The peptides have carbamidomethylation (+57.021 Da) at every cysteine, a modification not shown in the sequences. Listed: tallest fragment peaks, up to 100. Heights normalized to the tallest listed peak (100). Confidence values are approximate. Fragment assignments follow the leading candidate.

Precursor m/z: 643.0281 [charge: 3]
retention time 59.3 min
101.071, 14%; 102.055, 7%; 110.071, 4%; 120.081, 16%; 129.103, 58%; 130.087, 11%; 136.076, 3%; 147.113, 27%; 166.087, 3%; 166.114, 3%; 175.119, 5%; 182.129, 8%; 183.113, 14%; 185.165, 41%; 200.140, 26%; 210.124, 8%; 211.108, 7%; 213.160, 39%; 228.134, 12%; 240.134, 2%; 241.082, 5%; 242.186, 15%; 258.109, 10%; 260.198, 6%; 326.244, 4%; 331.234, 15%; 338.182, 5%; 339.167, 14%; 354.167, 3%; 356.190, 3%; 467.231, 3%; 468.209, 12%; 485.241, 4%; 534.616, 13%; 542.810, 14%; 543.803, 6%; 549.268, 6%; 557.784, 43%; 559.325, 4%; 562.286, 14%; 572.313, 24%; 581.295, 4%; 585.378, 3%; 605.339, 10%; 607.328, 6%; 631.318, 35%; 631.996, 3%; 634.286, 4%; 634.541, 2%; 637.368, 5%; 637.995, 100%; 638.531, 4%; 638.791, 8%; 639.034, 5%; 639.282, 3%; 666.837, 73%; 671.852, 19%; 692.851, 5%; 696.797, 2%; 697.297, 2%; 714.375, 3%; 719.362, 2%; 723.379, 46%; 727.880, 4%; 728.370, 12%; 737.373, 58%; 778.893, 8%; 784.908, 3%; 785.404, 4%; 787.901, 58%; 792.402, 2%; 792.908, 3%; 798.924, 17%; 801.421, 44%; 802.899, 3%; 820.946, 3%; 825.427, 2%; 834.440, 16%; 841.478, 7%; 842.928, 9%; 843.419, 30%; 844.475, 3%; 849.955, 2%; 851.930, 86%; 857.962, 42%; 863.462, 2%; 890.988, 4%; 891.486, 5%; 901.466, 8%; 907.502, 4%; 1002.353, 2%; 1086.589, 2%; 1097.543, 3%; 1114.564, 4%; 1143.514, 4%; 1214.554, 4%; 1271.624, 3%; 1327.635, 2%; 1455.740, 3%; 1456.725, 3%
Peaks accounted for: 147.113 = y1 +K; 260.198 = y2 +L; 331.234 = y3 +A; 841.478 = y9; 542.810 = y11^2 +SR; 607.328 = y12^2 +E; 671.852 = y13^2 +E; 737.373 = y14^2 +M; 801.421 = y15^2 +K; 534.616 = y15^3; 857.962 = y16^2 +I; 572.313 = y16^3; 907.502 = y17^2 +V; 213.160 = b2 +LV; 326.244 = b3 +I; 585.378 = b5 +KM; 1086.589 = b9; 543.803 = b9^2; 798.924 = b15^2; 834.440 = b16^2 +A; 890.988 = b17^2 +L; 129.103 = y1-H2O; 130.087 = y1-NH3; 242.186 = y2-H2O; 1455.740 = y14-H2O; 1456.725 = y14-NH3; 728.370 = y14-H2O^2; 792.908 = y15-NH3^2; 185.165 = a2; 228.134 = GAV internal; 258.109 = ADA internal; 102.055 = E immonium; 891.486 = b17^2 M+1
What it could be: {"LVIKMEESRPGAVADALK": "99%"}
Molecular formula: C84H147N23O26S
Mass error: +0.8 ppm
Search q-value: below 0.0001
Residues the ladder does not order: S8-R9, P10-D15

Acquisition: Recorded for this sample: material: tempeh; extract: SDS lysate, S-Trap tryptic peptides. Enzyme: trypsin. The instrument was Orbitrap Exploris 480, and the fragmentation method was HCD.